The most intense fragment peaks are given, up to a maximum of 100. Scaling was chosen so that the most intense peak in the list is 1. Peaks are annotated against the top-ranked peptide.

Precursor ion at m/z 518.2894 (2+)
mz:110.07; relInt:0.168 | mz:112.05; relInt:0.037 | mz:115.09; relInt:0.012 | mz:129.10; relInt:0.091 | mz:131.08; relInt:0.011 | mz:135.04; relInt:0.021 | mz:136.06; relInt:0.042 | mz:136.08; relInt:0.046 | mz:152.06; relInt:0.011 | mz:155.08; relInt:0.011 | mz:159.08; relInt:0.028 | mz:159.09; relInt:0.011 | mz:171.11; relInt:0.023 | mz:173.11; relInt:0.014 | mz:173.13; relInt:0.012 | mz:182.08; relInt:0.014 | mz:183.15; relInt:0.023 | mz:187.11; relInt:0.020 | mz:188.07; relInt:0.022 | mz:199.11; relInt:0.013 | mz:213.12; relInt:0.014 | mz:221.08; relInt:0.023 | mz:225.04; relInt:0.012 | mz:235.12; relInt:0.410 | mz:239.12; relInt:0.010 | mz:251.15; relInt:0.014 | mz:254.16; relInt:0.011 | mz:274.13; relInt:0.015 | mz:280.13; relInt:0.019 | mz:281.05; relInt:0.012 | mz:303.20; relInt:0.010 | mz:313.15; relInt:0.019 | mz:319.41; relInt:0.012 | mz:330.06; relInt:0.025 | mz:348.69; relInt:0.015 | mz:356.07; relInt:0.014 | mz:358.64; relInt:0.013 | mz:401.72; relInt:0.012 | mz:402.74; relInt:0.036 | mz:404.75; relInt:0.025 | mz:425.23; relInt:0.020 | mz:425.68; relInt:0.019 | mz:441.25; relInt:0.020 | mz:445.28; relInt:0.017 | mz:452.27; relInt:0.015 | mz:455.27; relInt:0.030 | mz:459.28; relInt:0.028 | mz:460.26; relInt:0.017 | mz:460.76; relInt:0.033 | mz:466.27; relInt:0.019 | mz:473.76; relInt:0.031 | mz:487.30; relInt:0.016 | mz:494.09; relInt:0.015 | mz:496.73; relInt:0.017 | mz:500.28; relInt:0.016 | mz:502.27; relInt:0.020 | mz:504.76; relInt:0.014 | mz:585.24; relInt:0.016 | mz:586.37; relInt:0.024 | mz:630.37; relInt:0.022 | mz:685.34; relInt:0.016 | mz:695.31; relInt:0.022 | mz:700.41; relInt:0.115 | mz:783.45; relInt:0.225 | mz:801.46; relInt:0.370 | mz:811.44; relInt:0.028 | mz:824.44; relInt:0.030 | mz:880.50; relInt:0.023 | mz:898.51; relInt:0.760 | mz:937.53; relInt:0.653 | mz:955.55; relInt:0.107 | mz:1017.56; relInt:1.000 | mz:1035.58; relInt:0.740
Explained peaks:
110.07  immonium H
235.12  b2
313.15  PTN internal
473.76  b8++
487.30  y4
586.37  y5
700.41  y6
783.45  y7-H2O
801.46  y7
880.50  y8-H2O
898.51  y8
1035.58  parent
Likeliest peptide: HPTNVQRLA
Confidence: secure
Molecular formula: C44H74N16O13
Mass error: +2.0 ppm
Explained intensity: 50%
Backbone bonds with an ion: 6 of 8
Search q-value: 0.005
Protein: Catenin beta-1 (CTNNB1, P35222)
Position in protein: 118-126
Observed mass: 1034.564 Da
Order taken from the database: Q6-L8

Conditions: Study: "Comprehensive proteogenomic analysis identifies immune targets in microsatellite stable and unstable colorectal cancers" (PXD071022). This one is from Homo sapiens. Recorded for this sample: material: primary tumor tissue (colon); clinical group: colorectal adenocarcinoma; extract: HLA class I peptides (W6/32 immunoprecipitation). Digestion enzyme: none used. Source instrument: Orbitrap Ascend.